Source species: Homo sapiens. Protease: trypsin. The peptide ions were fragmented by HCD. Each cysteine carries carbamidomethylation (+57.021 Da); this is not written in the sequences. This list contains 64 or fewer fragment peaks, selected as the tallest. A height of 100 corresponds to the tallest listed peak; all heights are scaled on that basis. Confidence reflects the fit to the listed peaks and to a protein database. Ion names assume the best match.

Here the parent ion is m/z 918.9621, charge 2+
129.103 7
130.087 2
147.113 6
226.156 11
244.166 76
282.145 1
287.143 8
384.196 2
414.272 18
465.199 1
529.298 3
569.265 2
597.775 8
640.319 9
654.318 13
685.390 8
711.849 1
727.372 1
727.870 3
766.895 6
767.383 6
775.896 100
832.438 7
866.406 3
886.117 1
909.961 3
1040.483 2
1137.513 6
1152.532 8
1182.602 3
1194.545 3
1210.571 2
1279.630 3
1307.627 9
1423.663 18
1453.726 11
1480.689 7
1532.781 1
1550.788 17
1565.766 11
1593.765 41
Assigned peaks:
ion	m/z
y1 +K	147.113
y2 +P	244.166
y4 +GL	414.272
y5 +D	529.298
y7 +GV	685.390
y11	1182.602
y14 +PSS	1453.726
y14^2	727.372
y15 +P	1550.788
y15^2	775.896
y16^2 +I	832.438
b2 +(ac)-MI	287.143
b3 +P	384.196
b10	1152.532
b13 +GVD	1423.663
b14 +G	1480.689
b15 +L	1593.765
y1-H2O	129.103
y1-NH3	130.087
y2-H2O	226.156
y15-H2O	1532.781
y15-H2O^2	766.895
y15-NH3^2	767.383
a15	1565.766
precursor-H2O^2	909.961
int PPS	282.145
int PSSPRE	654.318
Leading candidate: (ac)-MIPPSSPREDGVDGLPK (prob. 99%)
Modified residues: acetylation on the N-terminus
Elemental formula: C79H129N21O27S
Share of listed intensity explained: 88%
Bonds covered: 10 of 16
Source protein: SH3 and cysteine-rich domain-containing protein (STAC, Q99469)